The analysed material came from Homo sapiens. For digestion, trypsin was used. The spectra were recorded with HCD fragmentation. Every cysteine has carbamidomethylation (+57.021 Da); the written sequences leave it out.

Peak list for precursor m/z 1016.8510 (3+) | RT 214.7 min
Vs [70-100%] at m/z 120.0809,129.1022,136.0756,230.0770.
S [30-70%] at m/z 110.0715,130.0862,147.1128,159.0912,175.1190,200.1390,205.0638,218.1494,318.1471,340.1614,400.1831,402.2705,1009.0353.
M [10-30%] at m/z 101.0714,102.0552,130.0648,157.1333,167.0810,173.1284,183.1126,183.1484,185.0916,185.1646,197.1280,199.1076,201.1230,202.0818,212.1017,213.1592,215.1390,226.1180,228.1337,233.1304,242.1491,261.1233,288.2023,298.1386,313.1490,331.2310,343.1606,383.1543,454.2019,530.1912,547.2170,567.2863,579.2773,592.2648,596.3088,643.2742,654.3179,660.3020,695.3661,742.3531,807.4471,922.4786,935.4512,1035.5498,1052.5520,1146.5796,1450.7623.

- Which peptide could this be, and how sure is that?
  DNLGM[Oxidation]LVWSPNQNLSEAKLDEYIAIAK
Confidence in the match: 0.99
Close rivals: none

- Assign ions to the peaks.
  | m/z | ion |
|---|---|
| 101.07 | imm(Q) |
| 102.06 | imm(E) |
| 129.10 | y1-H2O |
| 130.09 | y1-NH3 |
| 136.08 | imm(Y) |
| 147.11 | y1 |
| 159.09 | imm(W) |
| 167.08 | internal SP-H2O |
| 185.09 | internal SP |
| 185.16 | internal LV-CO |
| 200.14 | y2-H2O |
| 201.12 | y2-NH3 |
| 202.08 | a2 |
| 205.06 | internal GM[Oxidation] |
| 212.10 | internal PN |
| 213.16 | internal LV |
| 218.15 | y2 |
| 228.13 | internal NL |
| 230.08 | b2 |
| 318.15 | internal LGM[Oxidation] |
| 331.23 | y3 |
| 340.16 | internal PNQ |
| 343.16 | b3 |
| 383.15 | b4-NH3 |
| 400.18 | b4 |
| 402.27 | y4 |
| 454.20 | internal PNQN |
| 530.19 | b5-NH3 |
| 547.22 | b5 |
| 567.29 | internal PNQNL |
| 643.27 | b6-NH3 |
| 654.32 | internal PNQNLS |
| 660.30 | b6 |
| 695.37 | b7-CH4SO |
| 742.35 | b7-NH3 |
| 922.48 | y8 |
| 1009.04 | y18 2+ |
| 1052.55 | y19 2+ |
| 1450.76 | y13 |

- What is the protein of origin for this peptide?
  REST corepressor 1 (RCOR1, Q9UKL0), residues 131 to 157.

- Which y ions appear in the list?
  y1, y2, y3, y4, y8, y13, y18 and y19.

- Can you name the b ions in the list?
  b2, b3, b4, b5 and b6.

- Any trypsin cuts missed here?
  Total missed: 1 (after K18).